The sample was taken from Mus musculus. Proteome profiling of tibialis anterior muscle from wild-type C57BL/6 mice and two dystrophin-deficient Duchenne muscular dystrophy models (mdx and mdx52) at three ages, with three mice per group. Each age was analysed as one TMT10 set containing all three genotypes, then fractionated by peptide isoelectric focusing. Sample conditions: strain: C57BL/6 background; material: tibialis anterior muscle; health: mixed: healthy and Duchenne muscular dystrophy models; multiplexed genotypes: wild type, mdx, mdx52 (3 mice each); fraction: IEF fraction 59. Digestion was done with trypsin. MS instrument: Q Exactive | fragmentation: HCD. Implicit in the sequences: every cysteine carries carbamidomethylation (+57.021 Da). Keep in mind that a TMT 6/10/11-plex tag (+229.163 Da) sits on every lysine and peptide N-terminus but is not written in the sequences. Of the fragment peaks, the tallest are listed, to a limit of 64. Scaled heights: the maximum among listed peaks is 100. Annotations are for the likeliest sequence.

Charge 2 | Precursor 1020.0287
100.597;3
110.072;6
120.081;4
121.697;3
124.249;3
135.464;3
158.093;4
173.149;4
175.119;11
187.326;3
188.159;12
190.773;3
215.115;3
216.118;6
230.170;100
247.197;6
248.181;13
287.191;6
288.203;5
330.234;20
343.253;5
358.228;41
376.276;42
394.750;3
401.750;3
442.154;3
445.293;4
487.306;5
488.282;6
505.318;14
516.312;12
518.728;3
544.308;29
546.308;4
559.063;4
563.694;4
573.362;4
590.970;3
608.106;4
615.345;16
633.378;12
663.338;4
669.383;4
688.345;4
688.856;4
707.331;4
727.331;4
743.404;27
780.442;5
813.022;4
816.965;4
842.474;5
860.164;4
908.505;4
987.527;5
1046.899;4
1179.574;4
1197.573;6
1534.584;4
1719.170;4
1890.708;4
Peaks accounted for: 230.170 [cleaved tag], 376.276 [y1], 358.228 [b1], 544.308 [b2], 743.404 [b4], 330.234 [a1], 615.345 [b3], 505.318 [y2], 633.378 [y3], 516.312 [a2], 1197.573 [y7], 487.306 [y2-H2O], 842.474 [b5], 780.442 [y4], 1179.574 [y7-H2O], 908.505 [y5], 120.081 [imm(F)]
Peptide: QWAQVCEQFQEK, probability 0.99
Modified residues: only the fixed ones | Chemical formula: C85[13C]8H141N21[15N]2O26S | Cleavages seen: 10 of 11 | Protein: DnaJ homolog subfamily C member 28 (Dnajc28, Q8VCE1) | Residues: 292-303 | Species: Mus musculus | Order not shown by the fragments: C6-E7